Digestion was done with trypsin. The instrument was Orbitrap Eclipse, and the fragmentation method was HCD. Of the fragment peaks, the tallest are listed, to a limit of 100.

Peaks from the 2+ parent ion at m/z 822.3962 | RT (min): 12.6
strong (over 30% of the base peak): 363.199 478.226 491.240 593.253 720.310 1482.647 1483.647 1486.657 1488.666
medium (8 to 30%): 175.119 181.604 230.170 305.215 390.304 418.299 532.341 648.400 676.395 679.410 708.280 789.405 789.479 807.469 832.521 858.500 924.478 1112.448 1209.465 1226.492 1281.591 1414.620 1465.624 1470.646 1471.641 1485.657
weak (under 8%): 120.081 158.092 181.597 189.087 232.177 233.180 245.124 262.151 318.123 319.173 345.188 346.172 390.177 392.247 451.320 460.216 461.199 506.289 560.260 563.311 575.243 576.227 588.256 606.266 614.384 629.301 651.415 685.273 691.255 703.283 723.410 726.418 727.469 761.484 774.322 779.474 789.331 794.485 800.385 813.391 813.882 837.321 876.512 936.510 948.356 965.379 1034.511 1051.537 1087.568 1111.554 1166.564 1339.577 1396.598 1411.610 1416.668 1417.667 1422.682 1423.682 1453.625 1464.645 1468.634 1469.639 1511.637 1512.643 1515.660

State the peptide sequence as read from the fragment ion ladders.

The neutral mass of the precursor (m/z 822.3962, 2+) is 1642.778 Da.

With water plus a proton (19.018) as the starting point, the y ladder from the C-terminus reads:
y1 175.119: +156.101 = R
y2 262.151: +87.032 = S
y3 363.199: +101.048 = T
y4 478.226: +115.027 = D
y5 593.253: +115.027 = D
y6 708.280: +115.027 = D
y7 837.321: +129.041 = E
y8 965.379: +128.058 = Q
y9 1112.448: +147.069 = F
y10 1226.492: +114.044 = N
Gap between the last y ion and the whole peptide (MH+): 417.29 = L/I with the terminal +304.21

b ions in order from the N-terminus, measured from a proton (1.007):
b1 418.299: +417.292 = L/I with the terminal +304.21
b2 532.341: +114.042 = N
b3 679.410: +147.069 = F
b4 807.469: +128.059 = Q
b5 936.510: +129.041 = E
b6 1051.537: +115.027 = D
b7 1166.564: +115.027 = D
b8 1281.591: +115.027 = D
Delta (MH+ - H2O - last b): 344.18 = unidentified residues

The matched peptide reads [+304.2071]-LNFQEDDDTSR and has a calculated mass of 1642.776 Da. The steps do not tell L from I, so the letters chosen there are not shown by the ladders.

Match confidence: 99%
Identified fragments: 120.081 -> F immonium; 158.092 -> y1-NH3; 175.119 -> y1; 245.124 -> y2-NH3; 262.151 -> y2; 305.215 -> whole tag; 345.188 -> y3-H2O; 346.172 -> y3-NH3; 363.199 -> y3; 390.177 -> NFQ internal; 390.304 -> a1; 418.299 -> b1; 460.216 -> y4-H2O; 461.199 -> y4-NH3; 478.226 -> y4; 532.341 -> b2; 575.243 -> y5-H2O; 576.227 -> y5-NH3; 593.253 -> y5; 651.415 -> a3; 679.410 -> b3; 691.255 -> y6-NH3; 708.280 -> y6; 779.474 -> a4; 807.469 -> b4; 813.391 -> parent-H2O++; 813.882 -> parent-NH3++; 837.321 -> y7; 936.510 -> b5; 948.356 -> y8-NH3; 965.379 -> y8; 1034.511 -> b6-NH3; 1051.537 -> b6; 1112.448 -> y9; 1166.564 -> b7; 1209.465 -> y10-NH3; 1226.492 -> y10; 1281.591 -> b8